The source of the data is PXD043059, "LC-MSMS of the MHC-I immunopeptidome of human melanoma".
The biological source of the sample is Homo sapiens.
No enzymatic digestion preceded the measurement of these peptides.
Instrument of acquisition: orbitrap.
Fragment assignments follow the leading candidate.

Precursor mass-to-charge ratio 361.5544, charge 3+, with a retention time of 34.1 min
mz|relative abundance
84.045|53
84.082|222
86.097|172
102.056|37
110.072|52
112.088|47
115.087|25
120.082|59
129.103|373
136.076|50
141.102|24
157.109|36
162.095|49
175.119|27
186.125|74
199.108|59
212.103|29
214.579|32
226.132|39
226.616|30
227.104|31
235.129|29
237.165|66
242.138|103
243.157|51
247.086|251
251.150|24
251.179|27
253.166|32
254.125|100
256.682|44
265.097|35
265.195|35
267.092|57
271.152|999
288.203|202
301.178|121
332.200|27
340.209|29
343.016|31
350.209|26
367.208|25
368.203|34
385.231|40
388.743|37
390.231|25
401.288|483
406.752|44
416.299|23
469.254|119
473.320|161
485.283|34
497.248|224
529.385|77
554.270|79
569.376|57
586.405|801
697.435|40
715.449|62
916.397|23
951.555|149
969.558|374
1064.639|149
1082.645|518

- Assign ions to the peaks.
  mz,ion
288.203,y2 +RL
401.288,y3 +I
529.385,y4 +K
265.195,y4^2
586.405,y5 +G
715.449,y6 +E
406.752,y7^2 +P
271.152,b2 +RN
368.203,b3 +P
497.248,b4 +E
554.270,b5 +G
951.555,b8 +KIR
256.682,y4-NH3^2
569.376,y5-NH3
697.435,y6-H2O
254.125,b2-NH3
243.157,a2
340.209,a3
469.254,a4
1082.645,precursor
186.125,internal GK
199.108,internal PE-CO
212.103,internal NP
227.104,internal PE
84.045,immonium E-H2O
84.082,immonium K-NH3
86.097,immonium L/I
102.056,immonium E
112.088,immonium R-NH3

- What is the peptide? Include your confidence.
    RNPEGKIRL 99%

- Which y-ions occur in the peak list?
  y2, y3, y4, y5, y6 and y7.